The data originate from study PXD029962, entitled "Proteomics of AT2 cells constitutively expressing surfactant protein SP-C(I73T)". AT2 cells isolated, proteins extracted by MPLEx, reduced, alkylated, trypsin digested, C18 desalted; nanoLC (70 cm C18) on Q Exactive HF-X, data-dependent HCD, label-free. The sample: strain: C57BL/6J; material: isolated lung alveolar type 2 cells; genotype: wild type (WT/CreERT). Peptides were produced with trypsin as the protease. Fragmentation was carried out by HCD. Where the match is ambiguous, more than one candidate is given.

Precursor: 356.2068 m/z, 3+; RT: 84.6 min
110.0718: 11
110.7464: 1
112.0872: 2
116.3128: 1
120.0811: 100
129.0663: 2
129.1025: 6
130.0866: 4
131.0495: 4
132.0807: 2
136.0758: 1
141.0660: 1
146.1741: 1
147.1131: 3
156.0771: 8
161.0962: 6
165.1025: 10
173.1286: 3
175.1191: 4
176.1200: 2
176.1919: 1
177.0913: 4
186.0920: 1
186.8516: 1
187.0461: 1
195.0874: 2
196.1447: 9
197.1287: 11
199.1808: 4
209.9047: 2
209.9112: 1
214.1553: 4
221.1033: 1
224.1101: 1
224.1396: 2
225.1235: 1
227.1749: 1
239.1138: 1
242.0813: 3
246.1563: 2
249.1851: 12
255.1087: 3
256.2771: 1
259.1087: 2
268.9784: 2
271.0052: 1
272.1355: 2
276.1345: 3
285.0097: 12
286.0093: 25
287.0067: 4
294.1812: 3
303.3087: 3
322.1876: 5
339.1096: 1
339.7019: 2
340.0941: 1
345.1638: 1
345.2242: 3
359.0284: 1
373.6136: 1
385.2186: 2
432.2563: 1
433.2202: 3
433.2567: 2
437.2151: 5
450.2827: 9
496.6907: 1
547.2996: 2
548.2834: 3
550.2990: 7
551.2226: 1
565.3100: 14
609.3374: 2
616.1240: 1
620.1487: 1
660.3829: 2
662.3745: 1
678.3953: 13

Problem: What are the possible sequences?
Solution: FQLLDRFK
Confidence: very strong
Could also be: nothing close

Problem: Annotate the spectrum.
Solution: {"112.0872": "immonium R-NH3", "120.0811": "immonium F", "129.1025": "y1-H2O", "130.0866": "y1-NH3", "147.1131": "y1", "199.1808": "int LL-CO", "227.1749": "int LL", "259.1087": "b2-NH3", "272.1355": "int DR", "276.1345": "b2", "294.1812": "y2", "339.7019": "y5^2", "385.2186": "int LDR", "433.2567": "y3-NH3", "450.2827": "y3", "547.2996": "y4-H2O", "548.2834": "y4-NH3", "565.3100": "y4", "660.3829": "y5-H2O", "678.3953": "y5"}

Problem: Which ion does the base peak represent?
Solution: m/z 120.0811 is identified as immonium F, representing the immonium ion of phenylalanine.